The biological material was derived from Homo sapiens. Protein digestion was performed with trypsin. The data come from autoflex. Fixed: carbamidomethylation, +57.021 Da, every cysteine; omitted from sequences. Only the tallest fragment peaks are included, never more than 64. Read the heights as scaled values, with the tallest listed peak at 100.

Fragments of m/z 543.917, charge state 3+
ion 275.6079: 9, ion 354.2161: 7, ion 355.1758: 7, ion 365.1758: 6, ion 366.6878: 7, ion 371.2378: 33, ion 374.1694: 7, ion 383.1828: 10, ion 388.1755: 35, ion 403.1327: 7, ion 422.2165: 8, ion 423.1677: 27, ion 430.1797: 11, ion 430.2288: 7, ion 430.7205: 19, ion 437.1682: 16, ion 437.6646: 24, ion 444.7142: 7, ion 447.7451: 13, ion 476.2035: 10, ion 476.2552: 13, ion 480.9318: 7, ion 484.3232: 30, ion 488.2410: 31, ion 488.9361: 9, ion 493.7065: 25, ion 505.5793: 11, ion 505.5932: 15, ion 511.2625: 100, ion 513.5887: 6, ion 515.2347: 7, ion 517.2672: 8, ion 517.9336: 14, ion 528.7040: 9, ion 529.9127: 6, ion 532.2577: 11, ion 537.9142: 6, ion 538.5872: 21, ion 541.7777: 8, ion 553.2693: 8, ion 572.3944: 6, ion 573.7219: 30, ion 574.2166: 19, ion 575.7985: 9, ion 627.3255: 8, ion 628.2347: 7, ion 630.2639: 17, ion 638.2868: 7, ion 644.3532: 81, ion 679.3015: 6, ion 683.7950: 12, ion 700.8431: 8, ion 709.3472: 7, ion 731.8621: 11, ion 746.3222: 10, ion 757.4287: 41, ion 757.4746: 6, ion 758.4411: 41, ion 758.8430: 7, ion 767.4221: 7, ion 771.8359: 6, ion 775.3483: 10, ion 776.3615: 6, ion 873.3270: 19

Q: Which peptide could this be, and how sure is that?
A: PERS(ph)EGHLCLPVR
Estimated confidence: 99%
Could also be: -

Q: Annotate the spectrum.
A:
m/z 275.6079: b4++
m/z 354.2161: y3-NH3
m/z 371.2378: y3
m/z 388.1755: b7-H3PO4++
m/z 437.1682: b7++
m/z 444.7142: b8-H3PO4++
m/z 447.7451: y7++
m/z 476.2552: y8++
m/z 484.3232: y4
m/z 493.7065: b8++
m/z 511.2625: p-H3PO4+++
m/z 537.9142: p-H2O+++
m/z 573.7219: b9++
m/z 627.3255: y5-NH3
m/z 630.2639: b10++
m/z 638.2868: b6-H3PO4
m/z 644.3532: y5
m/z 757.4287: y6
m/z 775.3483: b7-H3PO4
m/z 873.3270: b7

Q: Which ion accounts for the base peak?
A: m/z 511.2625 corresponds to p-H3PO4+++, i.e. the whole peptide after loss of phosphoric acid.

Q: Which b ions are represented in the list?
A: b4, b7, b8, b9 and b10.

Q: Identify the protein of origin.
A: NAD kinase 2, mitochondrial (NADK2, Q4G0N4), residues 185 to 197.

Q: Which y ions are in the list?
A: y3, y4, y5, y6, y7 and y8.